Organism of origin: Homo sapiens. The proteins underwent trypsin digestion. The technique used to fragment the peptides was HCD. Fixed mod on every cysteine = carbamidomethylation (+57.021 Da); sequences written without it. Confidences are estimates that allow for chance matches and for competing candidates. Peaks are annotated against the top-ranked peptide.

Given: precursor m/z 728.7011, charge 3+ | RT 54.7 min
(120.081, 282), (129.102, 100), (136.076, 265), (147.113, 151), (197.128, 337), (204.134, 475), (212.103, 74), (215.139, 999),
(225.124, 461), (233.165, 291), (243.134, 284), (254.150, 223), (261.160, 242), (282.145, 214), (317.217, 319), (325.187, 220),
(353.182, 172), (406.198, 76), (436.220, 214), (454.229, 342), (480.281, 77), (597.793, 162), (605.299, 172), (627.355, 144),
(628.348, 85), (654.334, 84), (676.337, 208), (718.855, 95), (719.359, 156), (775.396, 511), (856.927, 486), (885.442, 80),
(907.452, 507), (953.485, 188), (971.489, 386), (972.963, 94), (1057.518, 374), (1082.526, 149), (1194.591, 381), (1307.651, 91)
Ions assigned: 120.081 = imm. F, 129.102 = y(1)-H2O, 136.076 = imm. Y, 147.113 = y(1), 204.134 = y(2), 215.139 = a(2), 225.124 = b(2)-H2O, 243.134 = b(2), 282.145 = b(3)-H2O, 317.217 = y(3), 353.182 = b(4)-H2O, 406.198 = internal YLE, 454.229 = b(5)-H2O, 480.281 = y(4), 597.793 = y(10)^2, 627.355 = y(5), 654.334 = y(11)^2, 718.855 = y(12)^2, 719.359 = y(12)^2 iso1, 775.396 = y(13)^2, 856.927 = y(14)^2, 907.452 = y(15)^2, 971.489 = y(17)^2, 1057.518 = y(9), 1307.651 = y(11)
Ranked matches: {"ELGATYLELHSLDDFYIGK": "almost certain"}
Modified residues: none; Molecular formula: C101H150N22O32; Calculated monoisotopic mass: 2183.0787 Da; Precursor error: +1.3 ppm; Bond coverage: 13 of 18; Protein: Rho-related BTB domain-containing protein 3 (RHOBTB3, O94955); Observed mass: 2183.081 Da; Order not fixed by the main ion series: E1-L2, G3-A4, S11-D14